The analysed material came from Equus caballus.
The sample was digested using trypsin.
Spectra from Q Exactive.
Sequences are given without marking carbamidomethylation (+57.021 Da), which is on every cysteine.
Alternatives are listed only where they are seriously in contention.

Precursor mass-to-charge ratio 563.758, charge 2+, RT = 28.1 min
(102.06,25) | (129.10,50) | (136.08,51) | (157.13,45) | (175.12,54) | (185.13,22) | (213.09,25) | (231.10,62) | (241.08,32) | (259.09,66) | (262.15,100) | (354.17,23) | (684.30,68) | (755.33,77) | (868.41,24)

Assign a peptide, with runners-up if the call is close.
EEIAGSYDSR
ID confidence: 99%

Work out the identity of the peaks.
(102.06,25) a1 | (129.10,50) ? | (136.08,51) immonium Y | (157.13,45) int. IA-CO | (175.12,54) y1 | (185.13,22) int. IA | (213.09,25) ? | (231.10,62) a2 | (241.08,32) b2-H2O | (259.09,66) b2 | (262.15,100) y2 | (354.17,23) b3-H2O | (684.30,68) y6 | (755.33,77) y7 | (868.41,24) y8

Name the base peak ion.
m/z 262.15 = y2; the last 2 residues (SR), charge 1+.